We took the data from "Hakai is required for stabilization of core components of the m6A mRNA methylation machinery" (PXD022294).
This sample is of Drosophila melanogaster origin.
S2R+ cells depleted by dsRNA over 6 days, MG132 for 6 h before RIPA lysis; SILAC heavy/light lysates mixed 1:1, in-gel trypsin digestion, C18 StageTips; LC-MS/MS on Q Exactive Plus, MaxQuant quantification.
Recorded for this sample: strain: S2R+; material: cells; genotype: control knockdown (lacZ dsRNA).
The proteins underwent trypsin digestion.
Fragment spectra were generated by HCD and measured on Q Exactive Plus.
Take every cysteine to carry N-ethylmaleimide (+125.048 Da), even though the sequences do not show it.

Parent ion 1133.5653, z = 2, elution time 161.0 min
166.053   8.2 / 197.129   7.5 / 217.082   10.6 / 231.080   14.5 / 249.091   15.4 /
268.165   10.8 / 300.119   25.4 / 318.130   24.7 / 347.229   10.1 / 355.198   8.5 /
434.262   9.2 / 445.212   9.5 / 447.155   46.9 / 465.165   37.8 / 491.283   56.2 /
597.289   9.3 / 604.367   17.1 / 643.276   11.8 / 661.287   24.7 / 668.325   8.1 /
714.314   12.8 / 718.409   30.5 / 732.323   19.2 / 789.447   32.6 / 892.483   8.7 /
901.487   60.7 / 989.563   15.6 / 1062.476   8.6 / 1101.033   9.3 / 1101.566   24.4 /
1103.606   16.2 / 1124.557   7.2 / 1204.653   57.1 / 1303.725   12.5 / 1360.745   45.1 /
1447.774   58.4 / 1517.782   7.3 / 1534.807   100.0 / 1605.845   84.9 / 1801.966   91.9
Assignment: SETM[Oxidation]PVASSGVTNSLANIGSSLK
Reliability: 0.99
Runners-up: -
Modified residues: oxidation on M4; Formula: C93H160N26O37S; Calculated monoisotopic mass: 2265.1158 Da; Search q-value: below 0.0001; From protein: DENN domain-containing protein Crag (Crag, Q9W3D3)
Ions assigned:
  197.129 internal PV
  217.082 b2
  231.080 internal TM[Oxidation]-H2O
  249.091 internal TM[Oxidation]
  268.165 internal PVA
  300.119 b3-H2O
  318.130 b3
  347.229 y3
  355.198 internal PVAS
  434.262 y4
  445.212 internal TM[Oxidation]PV
  447.155 b4-H2O
  465.165 b4
  491.283 y5
  597.289 b6-CH4SO
  604.367 y6
  643.276 b6-H2O
  661.287 b6
  668.325 b7-CH4SO
  714.314 b7-H2O
  718.409 y7
  732.323 b7
  789.447 y8
  892.483 y19-H2O 2+
  901.487 y19 2+
  989.563 y10
  1062.476 b11
  1101.566 precursor-CH4SO 2+
  1103.606 y11
  1124.557 precursor-H2O 2+
  1204.653 y12
  1303.725 y13
  1360.745 y14
  1447.774 y15
  1517.782 y16-NH3
  1534.807 y16
  1605.845 y17
  1801.966 y19